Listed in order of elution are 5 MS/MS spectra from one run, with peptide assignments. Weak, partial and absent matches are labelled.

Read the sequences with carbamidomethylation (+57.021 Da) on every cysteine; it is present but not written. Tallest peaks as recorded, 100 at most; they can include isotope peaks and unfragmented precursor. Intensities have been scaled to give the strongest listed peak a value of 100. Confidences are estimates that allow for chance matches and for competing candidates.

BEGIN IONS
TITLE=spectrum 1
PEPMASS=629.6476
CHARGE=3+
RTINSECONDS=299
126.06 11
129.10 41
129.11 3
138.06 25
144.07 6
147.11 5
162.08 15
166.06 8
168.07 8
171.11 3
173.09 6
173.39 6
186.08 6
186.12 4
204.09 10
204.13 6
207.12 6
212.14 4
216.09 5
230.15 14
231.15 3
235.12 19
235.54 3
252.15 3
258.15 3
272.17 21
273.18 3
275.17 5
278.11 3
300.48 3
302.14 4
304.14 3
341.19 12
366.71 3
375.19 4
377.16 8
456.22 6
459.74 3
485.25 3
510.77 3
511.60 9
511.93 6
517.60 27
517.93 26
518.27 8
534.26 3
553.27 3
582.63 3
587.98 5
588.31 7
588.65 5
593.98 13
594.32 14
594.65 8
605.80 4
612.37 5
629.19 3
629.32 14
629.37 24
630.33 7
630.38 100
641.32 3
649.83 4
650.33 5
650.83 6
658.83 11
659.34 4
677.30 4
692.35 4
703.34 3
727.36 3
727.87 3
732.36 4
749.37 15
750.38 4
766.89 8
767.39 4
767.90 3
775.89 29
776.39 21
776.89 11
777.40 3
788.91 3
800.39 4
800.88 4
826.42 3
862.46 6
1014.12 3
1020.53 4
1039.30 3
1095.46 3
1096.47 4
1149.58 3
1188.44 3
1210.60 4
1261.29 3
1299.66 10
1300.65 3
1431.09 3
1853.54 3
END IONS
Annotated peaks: y1 +K (147.11), y2 +G (204.13), y3 +H (341.19), y4 +D (456.22), y6 +HV (692.35), y7 +G (749.37), y7++ (375.19), y8 +I (862.46), y10 +GT (1020.53), y10++ (510.77), y1-H2O (129.10), y2-H2O (186.12)
Proposed peptides:
#1 N(+0.98)KPHCNIGTIGHVDHGK at M+2 (prob. 60%)
#2 NKPHCN(+0.98)IGTIGHVDHGK at M+2 (prob. 15%)
#3 NKPHCNIGTIGHVDHGK at M+3 (prob. 15%)
A deamidated peptide is hard to tell from a heavier isotope of the unmodified one.

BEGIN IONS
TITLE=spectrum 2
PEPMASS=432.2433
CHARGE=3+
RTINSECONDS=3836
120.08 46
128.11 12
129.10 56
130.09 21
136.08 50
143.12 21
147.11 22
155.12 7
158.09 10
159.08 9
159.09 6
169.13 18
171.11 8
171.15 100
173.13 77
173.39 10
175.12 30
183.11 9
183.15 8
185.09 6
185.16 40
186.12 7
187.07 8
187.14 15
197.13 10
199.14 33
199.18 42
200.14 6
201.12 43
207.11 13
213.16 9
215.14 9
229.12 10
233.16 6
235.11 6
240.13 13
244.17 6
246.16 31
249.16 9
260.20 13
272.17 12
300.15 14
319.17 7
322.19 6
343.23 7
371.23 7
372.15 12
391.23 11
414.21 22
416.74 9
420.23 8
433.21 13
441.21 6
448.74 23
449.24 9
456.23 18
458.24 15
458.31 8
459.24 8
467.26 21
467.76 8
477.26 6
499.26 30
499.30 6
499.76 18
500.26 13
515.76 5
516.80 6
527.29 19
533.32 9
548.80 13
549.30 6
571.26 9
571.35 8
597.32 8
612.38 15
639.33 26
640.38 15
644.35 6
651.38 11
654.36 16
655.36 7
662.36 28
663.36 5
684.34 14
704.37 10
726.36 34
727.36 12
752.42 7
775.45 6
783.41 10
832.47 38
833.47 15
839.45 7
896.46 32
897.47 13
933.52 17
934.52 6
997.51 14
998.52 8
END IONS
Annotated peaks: y1 +K (147.11), y4 +M(+15.99)FR (597.32), y5 +E (726.36), y6 +I (839.45), y6++ (420.23), y7 +G (896.46), y7++ (448.74), y8 +T (997.51), y8++ (499.26), y9++ +V (548.80), b2 +VV (199.14), y1-H2O (129.10), y1-NH3 (130.09), y4-CH4SO (533.32), y5-CH4SO (662.36), y6-CH4SO (775.45), y7-CH4SO (832.47), y7-CH4SO++ (416.74), y8-CH4SO (933.52), y8-CH4SO++ (467.26), y9-CH4SO++ (516.80), a2 (171.15), GIE internal (300.15), VTGI internal (371.23), immonium F (120.08), y7++ isotope (449.24), y8-CH4SO++ isotope (467.76), y8++ isotope (499.76), y8++ 2nd isotope (500.26), y9++ isotope (549.30), y5-CH4SO isotope (663.36), y5 isotope (727.36), y7-CH4SO isotope (833.47), y7 isotope (897.47), y8-CH4SO isotope (934.52), y8 isotope (998.52)
Proposed peptides:
#1 VVVTGIEM(+15.99)FRK (prob. 90%)
Formula: C58H99N15O16S

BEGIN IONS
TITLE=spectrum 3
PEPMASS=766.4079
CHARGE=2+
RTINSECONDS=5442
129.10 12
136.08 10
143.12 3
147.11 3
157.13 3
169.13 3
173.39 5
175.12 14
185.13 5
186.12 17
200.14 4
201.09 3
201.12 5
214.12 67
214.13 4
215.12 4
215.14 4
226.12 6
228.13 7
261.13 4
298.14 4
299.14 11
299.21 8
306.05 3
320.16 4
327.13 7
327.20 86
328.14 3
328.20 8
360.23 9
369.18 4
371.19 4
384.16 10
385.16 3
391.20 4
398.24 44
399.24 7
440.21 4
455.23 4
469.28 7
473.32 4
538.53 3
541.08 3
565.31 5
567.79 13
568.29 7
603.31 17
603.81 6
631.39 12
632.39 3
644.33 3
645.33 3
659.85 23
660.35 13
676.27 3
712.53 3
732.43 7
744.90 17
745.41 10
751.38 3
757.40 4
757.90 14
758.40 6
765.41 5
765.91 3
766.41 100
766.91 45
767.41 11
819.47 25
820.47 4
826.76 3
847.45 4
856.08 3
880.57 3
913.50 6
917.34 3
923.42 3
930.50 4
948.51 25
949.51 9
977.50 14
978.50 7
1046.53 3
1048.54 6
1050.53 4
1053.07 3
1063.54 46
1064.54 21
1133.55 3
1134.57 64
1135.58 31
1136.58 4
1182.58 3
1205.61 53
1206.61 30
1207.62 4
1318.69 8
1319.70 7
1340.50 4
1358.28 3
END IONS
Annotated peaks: y1 +R (175.12), y3 +GK (360.23), y4 +I (473.32), y6 +GT (631.39), y7 +T (732.43), y8 +S (819.47), y9 +E (948.51), y10 +D (1063.54), y11 +A (1134.57), y11++ (567.79), y12 +A (1205.61), y12++ (603.31), y13 +L (1318.69), y13++ (659.85), b2 +(+43.01)-GI (214.12), b3 +L (327.20), b4 +A (398.24), b5 +A (469.28), y9-H2O (930.50), a2 (186.12), a3 (299.21), prec-H2O++ (757.40), prec-NH3++ (757.90), prec++ (766.41), LA-CO internal (157.13), LA internal (185.13), TI internal (215.14), LAAD internal (371.19), b2 isotope (215.12), b3 isotope (328.20), b4 isotope (399.24), y11++ isotope (568.29), y12++ isotope (603.81), y6 isotope (632.39), y13++ isotope (660.35), prec-NH3++ isotope (758.40), prec++ isotope (766.91), prec++ 2nd isotope (767.41), y8 isotope (820.47), y9 isotope (949.51), y10 isotope (1064.54), y11 isotope (1135.58), y11 2nd isotope (1136.58), y12 isotope (1206.61), y12 2nd isotope (1207.62), y13 isotope (1319.70)
Proposed peptides:
#1 (+43.01)-GILAADESTGTIGKR (prob. 90%)
Formula: C63H110N20O24

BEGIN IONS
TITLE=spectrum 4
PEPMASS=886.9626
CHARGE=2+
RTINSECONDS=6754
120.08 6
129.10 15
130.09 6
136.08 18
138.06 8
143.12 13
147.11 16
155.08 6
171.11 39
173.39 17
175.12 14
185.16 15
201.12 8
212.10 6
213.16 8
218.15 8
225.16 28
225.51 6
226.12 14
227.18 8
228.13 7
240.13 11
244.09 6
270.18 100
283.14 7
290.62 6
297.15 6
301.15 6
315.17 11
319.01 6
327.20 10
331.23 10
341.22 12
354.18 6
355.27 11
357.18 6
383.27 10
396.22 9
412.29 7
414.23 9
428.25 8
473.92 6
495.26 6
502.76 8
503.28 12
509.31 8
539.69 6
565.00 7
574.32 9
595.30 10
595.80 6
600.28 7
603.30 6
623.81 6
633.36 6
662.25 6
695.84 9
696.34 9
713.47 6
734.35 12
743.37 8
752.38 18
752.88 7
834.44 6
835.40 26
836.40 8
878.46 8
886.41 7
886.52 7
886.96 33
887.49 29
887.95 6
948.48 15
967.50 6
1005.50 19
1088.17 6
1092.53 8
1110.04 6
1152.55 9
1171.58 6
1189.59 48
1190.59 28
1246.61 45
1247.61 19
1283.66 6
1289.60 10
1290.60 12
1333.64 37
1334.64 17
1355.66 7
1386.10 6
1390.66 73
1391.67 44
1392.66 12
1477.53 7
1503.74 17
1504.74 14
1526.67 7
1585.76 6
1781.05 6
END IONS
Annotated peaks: y1 +K (147.11), y2 +A (218.15), y3 +L (331.23), y5 +GD (503.28), y6 +A (574.32), y7 +C (734.35), y8 +T (835.40), y9 +L (948.48), y10 +G (1005.50), y12 +P(+15.99)A (1189.59), y12++ (595.30), y13 +G (1246.61), y13++ (623.81), y14 +S (1333.64), y15 +G (1390.66), y15++ (695.84), y16 +I (1503.74), y16++ (752.38), b2 +VA (171.11), b3 +V (270.18), b4 +I (383.27), y1-H2O (129.10), y1-NH3 (130.09), y2-NH3 (201.12), y4-H2O (428.25), y12-H2O (1171.58), y16-H2O++ (743.37), b6-H2O (509.31), a2 (143.12), a4 (355.27), prec-NH3++ (878.46), prec++ (886.96), VI-CO internal (185.16), VI internal (213.16), AGD internal (244.09), IGSG internal (315.17), AVIG internal (341.22), AGDL internal (357.18), y12++ isotope (595.80), y15++ isotope (696.34), y16++ isotope (752.88), y8 isotope (836.40), y12 isotope (1190.59), y13 isotope (1247.61), y14 isotope (1334.64), y15 isotope (1391.67), y15 2nd isotope (1392.66), y16 isotope (1504.74)
Proposed peptides:
#1 VAVIGSGP(+15.99)AGLTCAGDLAK (prob. 60%)

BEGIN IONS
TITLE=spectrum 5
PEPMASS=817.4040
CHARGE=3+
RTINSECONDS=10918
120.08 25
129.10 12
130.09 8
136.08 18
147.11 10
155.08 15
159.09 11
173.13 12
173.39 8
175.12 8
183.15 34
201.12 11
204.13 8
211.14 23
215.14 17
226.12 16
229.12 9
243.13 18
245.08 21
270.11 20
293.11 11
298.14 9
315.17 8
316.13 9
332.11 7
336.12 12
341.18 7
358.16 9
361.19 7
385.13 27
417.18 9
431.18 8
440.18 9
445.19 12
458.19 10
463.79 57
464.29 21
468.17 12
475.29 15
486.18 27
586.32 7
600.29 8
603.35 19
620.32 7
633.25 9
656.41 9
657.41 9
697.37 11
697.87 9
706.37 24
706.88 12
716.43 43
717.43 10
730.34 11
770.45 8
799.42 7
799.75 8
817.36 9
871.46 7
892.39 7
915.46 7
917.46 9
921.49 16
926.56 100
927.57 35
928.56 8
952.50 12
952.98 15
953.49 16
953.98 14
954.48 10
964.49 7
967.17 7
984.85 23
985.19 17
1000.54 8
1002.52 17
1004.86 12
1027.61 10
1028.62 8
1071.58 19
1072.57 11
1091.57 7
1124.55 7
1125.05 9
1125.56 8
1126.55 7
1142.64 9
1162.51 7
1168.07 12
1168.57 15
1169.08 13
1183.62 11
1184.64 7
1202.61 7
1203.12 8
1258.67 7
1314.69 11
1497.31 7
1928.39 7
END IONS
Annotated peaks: y1 +K (147.11), y2 +G (204.13), y16++ (917.46), y17++ +A (952.98), y18++ +V (1002.52), y20++ +DE (1124.55), y21++ +S (1168.07), b2 +IS (201.12), b4 +DE (445.19), y1-H2O (129.10), y1-NH3 (130.09), y3-NH3 (315.17), y7-NH3 (799.42), b3-H2O (298.14), a2 (173.13), y17++ isotope (953.49), y17++ 2nd isotope (953.98), y20++ isotope (1125.05), y20++ 2nd isotope (1125.56), y21++ isotope (1168.57), y21++ 2nd isotope (1169.08)
Proposed peptides:
#1 ISDEVASQVIEAM(+15.99)KDLEEIQGK at M+2 (prob. 90%)
Formula: C103H174N26O40S

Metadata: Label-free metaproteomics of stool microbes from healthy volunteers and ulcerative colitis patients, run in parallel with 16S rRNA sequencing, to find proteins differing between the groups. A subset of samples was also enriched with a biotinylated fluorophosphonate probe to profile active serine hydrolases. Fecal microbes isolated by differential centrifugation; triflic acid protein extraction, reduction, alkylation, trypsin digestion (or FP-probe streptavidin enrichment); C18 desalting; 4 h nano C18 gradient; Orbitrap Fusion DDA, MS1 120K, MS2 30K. Sample details: organism: human gut microbiota; material: fecal microbes (stool). enzyme=trypsin. How were the spectra acquired? On Orbitrap Fusion, using HCD.